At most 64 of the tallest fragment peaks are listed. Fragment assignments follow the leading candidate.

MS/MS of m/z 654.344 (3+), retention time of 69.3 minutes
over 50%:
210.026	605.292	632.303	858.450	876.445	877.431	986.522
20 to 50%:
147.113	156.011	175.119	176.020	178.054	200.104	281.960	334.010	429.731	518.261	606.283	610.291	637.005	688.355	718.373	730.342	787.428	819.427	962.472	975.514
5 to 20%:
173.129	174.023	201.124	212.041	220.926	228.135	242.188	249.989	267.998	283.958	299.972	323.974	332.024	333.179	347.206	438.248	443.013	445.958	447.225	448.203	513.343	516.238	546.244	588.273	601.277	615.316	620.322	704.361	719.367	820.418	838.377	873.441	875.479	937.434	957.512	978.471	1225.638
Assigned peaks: 147.113 y1+, 333.179 y3+, 447.225 y4+, 518.261 y5+, 605.292 y6+, 718.373 y7+, 819.427 y8+, 876.445 y9+, 975.514 y10+, 242.188 b2+, 688.355 b6+, 787.428 b7+, 858.450 b8+, 429.731 b8++, 986.522 b9+, 588.273 y6-NH3+, 957.512 y10-H2O+, 1225.638 b12-H2O+
Proposed sequence: IKTSEEVAQVGTISANGEK
ID confidence: secure
Calculated mass: 1960.0113 Da
Explained intensity: 40%
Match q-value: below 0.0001
Measured neutral mass: 1960.010 Da
Order taken from the database: I1-K2, T3-E6, G17-E18

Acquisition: Proteins were digested with trypsin. The instrument was Q Exactive.